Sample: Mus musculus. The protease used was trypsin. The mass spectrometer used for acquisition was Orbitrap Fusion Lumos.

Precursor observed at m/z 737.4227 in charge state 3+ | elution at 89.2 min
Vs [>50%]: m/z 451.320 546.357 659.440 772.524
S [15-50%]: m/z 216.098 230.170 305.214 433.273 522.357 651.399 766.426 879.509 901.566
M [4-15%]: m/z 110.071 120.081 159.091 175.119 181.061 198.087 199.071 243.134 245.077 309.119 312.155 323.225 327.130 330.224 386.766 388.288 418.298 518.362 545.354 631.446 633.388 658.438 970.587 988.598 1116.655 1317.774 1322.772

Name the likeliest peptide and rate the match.
1. [+304.2071]-QLLLESQSQLDEAK[+304.2071] (prob. 99%)

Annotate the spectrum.
  451.320 y1
  522.357 y2
  651.399 y3
  766.426 y4
  879.509 y5
  433.273 b1
  546.357 b2
  659.440 b3
  772.524 b4
  901.566 b5
  988.598 b6
  1116.655 b7
  633.388 y3-H2O
  970.587 b6-H2O
  518.362 a2
  631.446 a3
  198.087 int SQ-H2O
  216.098 int SQ
  243.134 int LE
  245.077 int DE
  305.214 tag ion